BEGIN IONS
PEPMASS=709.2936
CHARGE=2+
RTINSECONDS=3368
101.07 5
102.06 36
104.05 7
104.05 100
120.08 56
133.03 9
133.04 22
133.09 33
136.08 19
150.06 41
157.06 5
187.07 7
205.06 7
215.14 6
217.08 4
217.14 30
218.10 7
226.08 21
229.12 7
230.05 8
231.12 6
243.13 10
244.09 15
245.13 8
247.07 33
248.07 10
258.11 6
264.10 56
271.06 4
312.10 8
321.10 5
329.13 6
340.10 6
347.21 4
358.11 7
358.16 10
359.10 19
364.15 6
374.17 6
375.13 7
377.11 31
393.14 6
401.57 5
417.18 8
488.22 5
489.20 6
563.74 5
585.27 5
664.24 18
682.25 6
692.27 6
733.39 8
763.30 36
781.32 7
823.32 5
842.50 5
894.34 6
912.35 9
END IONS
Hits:
1. C[Carbamidomethyl]SEFASVMIENM [99%]
Precursor error: +0.2 ppm
Backbone bonds with an ion: 8 of 11
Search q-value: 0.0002
Source protein: Isocitrate dehydrogenase [NADP] (icd, P56063)
Residues: 414-425
Measured neutral mass: 1416.573 Da
Explained peaks:
mz,ion
150.06,y1
264.10,y2
393.14,y3
248.07,b2
377.11,b3
682.25,b6
781.32,b7
912.35,b8
247.07,y2-17
375.13,y3-18
488.22,y4-18
489.20,y4-17
359.10,b3-18
664.24,b6-18
763.30,b7-18
894.34,b8-18
133.04,a1
215.14,int. IE-28
217.08,int. SE
217.14,int. MI-28
226.08,int. EN-18
231.12,int. VM
243.13,int. IE
244.09,int. EN
245.13,int. MI
364.15,int. SEF
374.17,int. MIE
102.06,imm. E
104.05,imm. M
120.08,imm. F

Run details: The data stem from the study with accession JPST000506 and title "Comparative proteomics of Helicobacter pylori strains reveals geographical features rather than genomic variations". Sample details: organism: Helicobacter pylori. The enzyme used for digestion was trypsin.